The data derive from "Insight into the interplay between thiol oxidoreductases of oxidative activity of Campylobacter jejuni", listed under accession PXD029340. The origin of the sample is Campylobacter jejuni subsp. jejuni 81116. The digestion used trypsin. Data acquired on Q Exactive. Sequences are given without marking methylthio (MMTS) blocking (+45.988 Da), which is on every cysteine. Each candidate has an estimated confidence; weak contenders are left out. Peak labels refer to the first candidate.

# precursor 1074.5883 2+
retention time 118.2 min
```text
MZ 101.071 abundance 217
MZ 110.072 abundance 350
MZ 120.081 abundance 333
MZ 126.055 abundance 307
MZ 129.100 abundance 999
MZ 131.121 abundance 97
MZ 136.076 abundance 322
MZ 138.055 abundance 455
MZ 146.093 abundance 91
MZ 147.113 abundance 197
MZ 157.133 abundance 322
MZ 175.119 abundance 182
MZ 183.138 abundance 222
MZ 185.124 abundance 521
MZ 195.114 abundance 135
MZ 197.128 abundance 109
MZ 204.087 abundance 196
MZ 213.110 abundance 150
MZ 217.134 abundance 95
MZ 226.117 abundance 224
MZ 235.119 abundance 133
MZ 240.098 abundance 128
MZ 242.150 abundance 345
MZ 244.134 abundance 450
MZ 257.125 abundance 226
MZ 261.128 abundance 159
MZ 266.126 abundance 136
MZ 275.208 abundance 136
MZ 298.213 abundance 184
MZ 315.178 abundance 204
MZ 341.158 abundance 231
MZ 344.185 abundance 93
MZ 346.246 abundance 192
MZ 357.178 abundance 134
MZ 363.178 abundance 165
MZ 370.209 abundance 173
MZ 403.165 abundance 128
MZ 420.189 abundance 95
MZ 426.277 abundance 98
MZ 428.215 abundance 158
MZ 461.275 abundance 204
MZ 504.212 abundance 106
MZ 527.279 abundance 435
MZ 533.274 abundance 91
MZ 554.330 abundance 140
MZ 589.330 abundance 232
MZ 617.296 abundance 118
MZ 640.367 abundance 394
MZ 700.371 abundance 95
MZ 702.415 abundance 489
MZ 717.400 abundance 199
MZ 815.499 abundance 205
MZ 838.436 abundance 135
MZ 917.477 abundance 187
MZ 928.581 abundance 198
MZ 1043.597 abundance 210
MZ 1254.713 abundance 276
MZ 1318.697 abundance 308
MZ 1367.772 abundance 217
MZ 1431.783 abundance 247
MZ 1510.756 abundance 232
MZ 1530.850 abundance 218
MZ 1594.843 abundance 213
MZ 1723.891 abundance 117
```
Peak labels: 702.415 is y6, 136.076 is Imm-Y, 157.133 is a2, 1318.697 is y11, 1254.713 is y11-CH4SO, 1431.783 is y12, 589.330 is y5, 1530.850 is y13-CH4SO, 101.071 is Imm-Q, 1594.843 is y13, 1043.597 is y9, 815.499 is y7, 461.275 is y4, 717.400 is b6, 928.581 is y8, 147.113 is y1, 346.246 is y3, 917.477 is y15-NH3^2, 298.213 is b3, 370.209 is int(IQQ), 428.215 is int(LQDA), 554.330 is b5, 275.208 is y2, 357.178 is int(QDL), 504.212 is int(IM[+15.9949]QD), 426.277 is b4, 420.189 is int(QQY), 700.371 is b6-NH3, 533.274 is int(IQQY)
ID: ALIQQYIM[+15.9949]QDLILQDAKK
Estimated probability: 85%
Also possible: ALLQQYIM[+15.9949]QDLILQDAKK, probability 10%
Molecular formula: C96H162N24O29S; Precursor mass error: -1.9 ppm; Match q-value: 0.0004; Taxon: Campylobacter jejuni; Precursor neutral mass: 2147.162 Da